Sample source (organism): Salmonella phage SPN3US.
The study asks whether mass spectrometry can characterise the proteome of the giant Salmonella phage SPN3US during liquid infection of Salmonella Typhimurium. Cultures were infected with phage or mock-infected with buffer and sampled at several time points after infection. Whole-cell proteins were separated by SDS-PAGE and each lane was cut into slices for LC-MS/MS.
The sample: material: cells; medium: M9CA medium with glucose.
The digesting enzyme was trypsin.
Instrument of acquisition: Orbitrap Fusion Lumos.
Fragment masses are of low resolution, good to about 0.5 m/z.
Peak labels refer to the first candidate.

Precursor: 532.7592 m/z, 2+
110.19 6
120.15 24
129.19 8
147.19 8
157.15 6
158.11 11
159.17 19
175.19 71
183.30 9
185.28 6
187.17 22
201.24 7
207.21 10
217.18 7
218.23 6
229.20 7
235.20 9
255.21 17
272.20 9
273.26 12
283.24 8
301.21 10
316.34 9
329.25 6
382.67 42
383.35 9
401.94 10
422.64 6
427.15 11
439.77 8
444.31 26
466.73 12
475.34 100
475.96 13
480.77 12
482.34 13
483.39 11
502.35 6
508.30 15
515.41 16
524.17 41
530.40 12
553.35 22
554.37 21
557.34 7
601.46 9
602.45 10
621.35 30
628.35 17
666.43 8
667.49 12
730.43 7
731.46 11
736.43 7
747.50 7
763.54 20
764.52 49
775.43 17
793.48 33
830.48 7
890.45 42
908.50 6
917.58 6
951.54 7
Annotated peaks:
* 120.15 = Imm-F
* 157.15 = y1-H2O
* 158.11 = y1-NH3
* 175.19 = y1
* 272.20 = b2
* 273.26 = y2-NH3
* 301.21 = a3
* 329.25 = b3
* 427.15 = b4-NH3
* 444.31 = b4
* 475.34 = y8++
* 508.30 = y4
* 524.17 = p-H2O++
* 557.34 = b5
* 621.35 = y5
* 628.35 = b6
* 736.43 = y6
* 747.50 = a7
* 775.43 = b7
* 793.48 = y7
* 890.45 = b8
What it could be:
1) DRGDIAFDR	confident, 99%
Modifications: none
Chemical formula: C44H69N15O16
Theoretical neutral mass: 1063.5047 Da
Precursor error: -0.8 ppm